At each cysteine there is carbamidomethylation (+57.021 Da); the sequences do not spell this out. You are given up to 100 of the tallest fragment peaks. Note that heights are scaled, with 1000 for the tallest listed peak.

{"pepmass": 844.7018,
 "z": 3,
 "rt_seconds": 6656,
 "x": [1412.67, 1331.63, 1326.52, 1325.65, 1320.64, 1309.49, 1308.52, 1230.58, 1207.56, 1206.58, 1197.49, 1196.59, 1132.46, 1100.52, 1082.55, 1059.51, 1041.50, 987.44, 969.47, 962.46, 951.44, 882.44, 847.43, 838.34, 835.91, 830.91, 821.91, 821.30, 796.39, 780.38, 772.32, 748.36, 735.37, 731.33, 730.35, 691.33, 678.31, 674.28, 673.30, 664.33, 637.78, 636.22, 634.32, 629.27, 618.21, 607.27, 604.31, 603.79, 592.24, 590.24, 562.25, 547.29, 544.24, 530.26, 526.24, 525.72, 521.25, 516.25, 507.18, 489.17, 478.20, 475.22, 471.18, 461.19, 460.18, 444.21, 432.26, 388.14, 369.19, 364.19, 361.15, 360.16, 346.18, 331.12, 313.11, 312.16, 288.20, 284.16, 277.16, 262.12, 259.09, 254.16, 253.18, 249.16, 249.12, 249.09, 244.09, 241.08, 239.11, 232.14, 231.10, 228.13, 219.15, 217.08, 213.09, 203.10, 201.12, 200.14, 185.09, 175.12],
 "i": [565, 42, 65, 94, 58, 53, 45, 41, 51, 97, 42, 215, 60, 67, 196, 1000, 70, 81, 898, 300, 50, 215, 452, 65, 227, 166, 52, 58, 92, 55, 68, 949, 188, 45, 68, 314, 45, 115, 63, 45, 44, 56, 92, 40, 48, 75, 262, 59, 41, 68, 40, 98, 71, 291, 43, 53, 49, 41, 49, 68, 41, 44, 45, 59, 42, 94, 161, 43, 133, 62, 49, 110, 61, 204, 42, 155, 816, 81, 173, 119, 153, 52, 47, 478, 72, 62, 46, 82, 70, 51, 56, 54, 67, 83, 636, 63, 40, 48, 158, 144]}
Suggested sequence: FNSENVM(+15.99)TEEEFPDVGSGGSDLR
Estimated confidence: almost certain
Also possible: -
Modified residues: oxidation on M7 | Precursor error: +3.1 ppm | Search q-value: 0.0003 | Order not shown by the fragments: F1-N2, S3-E4, V6-M7, T8-E10, G19-D21
Peak annotations:
175.12 → y1
288.20 → y2
547.29 → y5
604.31 → y6
691.33 → y7
346.18 → y7 2+
748.36 → y8
847.43 → y9
962.46 → y10
1059.51 → y11
530.26 → y11 2+
1206.58 → y12
603.79 → y12 2+
262.12 → b2
478.20 → b4
592.24 → b5
838.34 → b7
1197.49 → b10
1326.52 → b11
730.35 → y8-H2O
731.33 → y8-NH3
1041.50 → y11-H2O
521.25 → y11-H2O 2+
460.18 → b4-H2O
673.30 → b6-H2O
674.28 → b6-NH3
1308.52 → b11-H2O
1309.49 → b11-NH3
185.09 → internal-PD-CO
213.09 → internal-PD
217.08 → internal-SE
244.09 → internal-EN
249.09 → internal-M(+15.99)T
259.09 → internal-EE
312.16 → internal-PDV
313.11 → internal-NSE-H2O
331.12 → internal-NSE
360.16 → internal-FPD
361.15 → internal-NVM(+15.99)
507.18 → internal-M(+15.99)TEE
Further peaks fit a co-eluting peptide: YISENISFTSDSIGR/2 at m/z 844.91, with y2 232.14, b2 277.16, b3 364.19, y4 432.26, b5 607.27, y6 634.32, y7 735.37, y8 882.44, y9 969.47, y10 1082.55, y11 1196.59, y13 1412.67

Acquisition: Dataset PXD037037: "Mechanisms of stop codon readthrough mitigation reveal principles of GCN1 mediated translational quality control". Organisms in this study: Caenorhabditis elegans and Homo sapiens. Proteolytic enzyme: trypsin. The instrument was Q Exactive HF, and the fragmentation method was HCD.